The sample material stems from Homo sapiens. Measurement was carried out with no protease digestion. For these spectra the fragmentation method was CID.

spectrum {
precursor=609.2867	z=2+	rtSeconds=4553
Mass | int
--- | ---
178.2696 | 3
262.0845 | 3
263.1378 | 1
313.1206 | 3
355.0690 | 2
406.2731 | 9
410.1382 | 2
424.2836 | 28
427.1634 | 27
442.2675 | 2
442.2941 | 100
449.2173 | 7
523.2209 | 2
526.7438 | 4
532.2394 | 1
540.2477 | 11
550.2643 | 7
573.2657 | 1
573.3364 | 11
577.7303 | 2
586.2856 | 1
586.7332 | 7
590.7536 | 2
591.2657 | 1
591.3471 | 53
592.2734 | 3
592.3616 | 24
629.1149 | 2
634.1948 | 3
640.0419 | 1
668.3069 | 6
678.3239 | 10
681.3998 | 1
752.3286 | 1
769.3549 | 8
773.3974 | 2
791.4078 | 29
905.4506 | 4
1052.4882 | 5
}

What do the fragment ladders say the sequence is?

Precursor record: m/z 609.2867 | charge 2+ | neutral mass 1216.559 Da.

y ions, from the C-terminus, starting at water plus a proton (19.018):
y2 313.1206: +294.1028 = perhaps F + M(+15.99), or M + Y (order unknown)
y3 427.1634: +114.0428 = N
y4 540.2477: +113.0843 = L/I
y5 668.3069: +128.0592 = Q
y6 769.3549: +101.0480 = T
Intact peptide (MH+) less the final y ion: 448.21 = an unassigned stretch

b series, N-terminal residue first, counted from a proton (1.007):
b2 263.1378: +262.1305 = perhaps V + Y (order unknown)
b3 449.2173: +186.0795 = W
b4 550.2643: +101.0470 = T
b5 678.3239: +128.0596 = Q
b6 791.4078: +113.0839 = L/I
b7 905.4506: +114.0428 = N
b8 1052.4882: +147.0376 = M(+15.99)
Between the last b ion and the whole peptide (MH+ - H2O): 147.07 = F

That gives [262.1305]WTQLNM(ox)F; these steps do not settle the rest. Each L may be isoleucine.

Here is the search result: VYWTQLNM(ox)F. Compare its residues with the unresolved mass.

VY weighs 262.132, for the gap of 262.1305.
Calculated mass 1216.559 Da; observed 1216.559 Da.

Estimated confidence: confident
Peak annotations: 263.1378 -> b2; 313.1206 -> y2; 410.1382 -> y3-NH3; 427.1634 -> y3; 449.2173 -> b3; 523.2209 -> y4-NH3; 540.2477 -> y4; 550.2643 -> b4; 668.3069 -> y5; 678.3239 -> b5; 752.3286 -> y6-NH3; 769.3549 -> y6; 773.3974 -> b6-H2O; 791.4078 -> b6; 905.4506 -> b7; 1052.4882 -> b8